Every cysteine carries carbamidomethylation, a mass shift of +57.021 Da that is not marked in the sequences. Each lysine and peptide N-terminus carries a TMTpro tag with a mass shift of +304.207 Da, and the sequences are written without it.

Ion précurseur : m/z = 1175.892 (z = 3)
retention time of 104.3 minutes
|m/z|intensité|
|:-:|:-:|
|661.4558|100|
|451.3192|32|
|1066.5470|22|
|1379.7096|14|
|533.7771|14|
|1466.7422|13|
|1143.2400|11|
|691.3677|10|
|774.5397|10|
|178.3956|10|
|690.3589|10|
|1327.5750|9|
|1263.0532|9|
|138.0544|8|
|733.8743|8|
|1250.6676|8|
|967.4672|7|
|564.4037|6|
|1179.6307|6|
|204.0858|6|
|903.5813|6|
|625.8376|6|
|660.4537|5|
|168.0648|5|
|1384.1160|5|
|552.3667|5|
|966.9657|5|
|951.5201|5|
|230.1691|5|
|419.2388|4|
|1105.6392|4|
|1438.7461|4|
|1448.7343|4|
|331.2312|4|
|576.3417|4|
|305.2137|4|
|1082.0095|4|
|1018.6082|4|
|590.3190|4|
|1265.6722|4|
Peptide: RDDFLDLAESPNAS[+79.9663]DTECSDEIPLK
How sure: good, 95%
Could also be: -
PTMs: phosphorylation on S14
Elemental formula: C134[13C]14H236N33[15N]4O57PS
Share of listed intensity explained: 88%
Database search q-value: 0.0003
Matched peaks: 661.4558 is y3, 451.3192 is y1, 1066.5470 is b6, 1379.7096 is b9, 533.7771 is b6^2, 1466.7422 is b10, 1143.2400 is p-H3PO4^3, 691.3677 is b3, 774.5397 is y4, 690.3589 is b9^2, 1327.5750 is b21-H3PO4^2, 1263.0532 is b20-H3PO4^2, 733.8743 is b10^2, 1250.6676 is b8, 967.4672 is b15-H3PO4^2 M+1, 564.4037 is y2, 1179.6307 is b7, 903.5813 is y5, 625.8376 is b8^2, 1384.1160 is b22-H3PO4^2, 966.9657 is b15-H3PO4^2, 951.5201 is b5, 1105.6392 is y7, 1438.7461 is a10, 1448.7343 is b10-H2O, 331.2312 is y3^2, 576.3417 is b2, 305.2137 is whole tag, 1082.0095 is b17-H3PO4^2, 1018.6082 is y6, 590.3190 is b7^2, 1265.6722 is y8

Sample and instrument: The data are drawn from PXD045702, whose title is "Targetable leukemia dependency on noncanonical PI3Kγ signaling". Sample origin: Homo sapiens. Experimental condition: extract: phosphopeptide enrichment (Fe-NTA). The proteins had been digested by trypsin. Instrument used: Orbitrap Fusion Lumos. Fragmentation used: HCD.